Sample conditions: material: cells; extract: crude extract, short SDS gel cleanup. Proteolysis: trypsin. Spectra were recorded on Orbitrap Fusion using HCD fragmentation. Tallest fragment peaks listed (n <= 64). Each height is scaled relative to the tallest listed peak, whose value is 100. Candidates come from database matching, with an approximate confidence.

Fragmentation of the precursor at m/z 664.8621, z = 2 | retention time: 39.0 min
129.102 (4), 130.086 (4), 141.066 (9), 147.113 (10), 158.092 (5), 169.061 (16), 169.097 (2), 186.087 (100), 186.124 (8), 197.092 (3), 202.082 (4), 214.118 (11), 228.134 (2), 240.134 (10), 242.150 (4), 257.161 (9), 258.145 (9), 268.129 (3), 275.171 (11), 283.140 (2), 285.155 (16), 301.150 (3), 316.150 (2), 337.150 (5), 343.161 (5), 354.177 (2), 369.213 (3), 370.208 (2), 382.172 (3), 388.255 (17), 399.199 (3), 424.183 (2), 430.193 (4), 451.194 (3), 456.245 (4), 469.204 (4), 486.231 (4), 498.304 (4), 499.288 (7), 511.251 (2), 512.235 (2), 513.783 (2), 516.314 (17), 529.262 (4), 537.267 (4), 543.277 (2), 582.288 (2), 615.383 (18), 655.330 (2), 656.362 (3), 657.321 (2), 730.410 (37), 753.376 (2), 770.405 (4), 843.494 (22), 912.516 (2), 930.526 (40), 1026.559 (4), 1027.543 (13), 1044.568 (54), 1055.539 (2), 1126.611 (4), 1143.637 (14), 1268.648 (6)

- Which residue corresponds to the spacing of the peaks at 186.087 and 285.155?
  Gap: 99.068 | Match: valine (V) | Residue mass: 99.068

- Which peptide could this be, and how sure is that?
  * ANVNSLDVQLQK (confidence 99%)

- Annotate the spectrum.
  129.102 y1-H2O; 130.086 y1-NH3; 147.113 y1; 158.092 a2; 169.061 b2-NH3; 186.087 b2; 186.124 int. NV-CO; 202.082 int. NS; 214.118 int. NV; 228.134 int. VQ; 242.150 int. QL; 257.161 a3; 258.145 y2-NH3; 268.129 b3-NH3; 275.171 y2; 283.140 int. VNS-H2O; 285.155 b3; 301.150 int. VNS; 316.150 int. SLD; 343.161 int. DVQ; 370.208 int. QLQ; 382.172 b4-NH3; 388.255 y3; 399.199 b4; 430.193 int. NSLD; 456.245 int. LDVQ; 469.204 b5-NH3; 486.231 b5; 498.304 y4-H2O; 499.288 y4-NH3; 513.783 y9-H2O^2; 516.314 y4; 582.288 b6-NH3; 615.383 y5; 730.410 y6; 843.494 y7; 912.516 y8-H2O; 930.526 y8; 1026.559 y9-H2O; 1027.543 y9-NH3; 1044.568 y9; 1126.611 y10-NH3; 1143.637 y10

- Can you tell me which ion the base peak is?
  The peak at m/z 186.087 comes from b2, that is, the first 2 residues (AN), charge 1+.

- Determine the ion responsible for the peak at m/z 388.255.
  m/z 388.255 = y3; the last 3 residues (LQK), charge 1+.

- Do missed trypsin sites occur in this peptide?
  Zero.